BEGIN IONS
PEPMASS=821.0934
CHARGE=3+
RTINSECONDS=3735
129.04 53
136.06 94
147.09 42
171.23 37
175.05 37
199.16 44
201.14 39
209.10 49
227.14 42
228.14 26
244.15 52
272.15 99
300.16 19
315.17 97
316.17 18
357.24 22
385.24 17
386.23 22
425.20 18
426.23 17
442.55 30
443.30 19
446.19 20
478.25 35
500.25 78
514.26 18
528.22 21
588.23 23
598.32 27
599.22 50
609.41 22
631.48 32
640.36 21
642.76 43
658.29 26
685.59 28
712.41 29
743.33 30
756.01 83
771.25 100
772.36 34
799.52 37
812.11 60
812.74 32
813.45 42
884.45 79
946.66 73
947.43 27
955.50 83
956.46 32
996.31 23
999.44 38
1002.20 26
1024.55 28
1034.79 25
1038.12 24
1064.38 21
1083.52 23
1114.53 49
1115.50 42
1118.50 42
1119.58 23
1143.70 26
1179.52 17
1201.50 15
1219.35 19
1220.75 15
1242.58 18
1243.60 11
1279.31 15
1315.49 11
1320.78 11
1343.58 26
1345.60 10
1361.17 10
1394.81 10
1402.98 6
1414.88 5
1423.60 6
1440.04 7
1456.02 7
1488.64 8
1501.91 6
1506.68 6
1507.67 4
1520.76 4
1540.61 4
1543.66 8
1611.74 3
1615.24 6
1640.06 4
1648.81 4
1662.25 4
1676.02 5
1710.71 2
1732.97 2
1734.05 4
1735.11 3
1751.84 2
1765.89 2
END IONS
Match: DRTTPSIIAYTQDGETLVGQPAK
Confidence: very high
Modifications: none; Molecular formula: C106H173N29O38; Precursor error: +3.5 ppm; Explained intensity: 52%; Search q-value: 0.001; Order not shown by the fragments: D1-R2, T3-S6, G14-E15, P21-A22
Peaks accounted for:
129.04	y(1)-H2O
136.06	immonium Y
147.09	y(1)
244.15	a(2)
272.15	b(2)
300.16	y(6)^2
315.17	y(3)
386.23	b(7)^2
425.20	y(4)-H2O
443.30	y(4)
446.19	a(4)
478.25	b(9)^2
500.25	y(5)
599.22	y(6)
640.36	b(6)-H2O
658.29	b(6)
712.41	y(7)
743.33	a(7)
771.25	b(7)
772.36	b(7) iso1
813.45	y(8)
884.45	b(8)
955.50	b(9)
956.46	b(9) iso1
999.44	y(10)
1114.53	y(11)
1115.50	y(11) iso1
1118.50	b(10)
1119.58	b(10) iso1
1242.58	y(12)
1243.60	y(12) iso1
1343.58	y(13)
1506.68	y(14)
1507.67	y(14) iso1
1648.81	b(15)

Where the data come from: Enzymatic digestion was performed using trypsin. Measured on Orbitrap Fusion (HCD). Fragment m/z values are accurate only to about 0.5.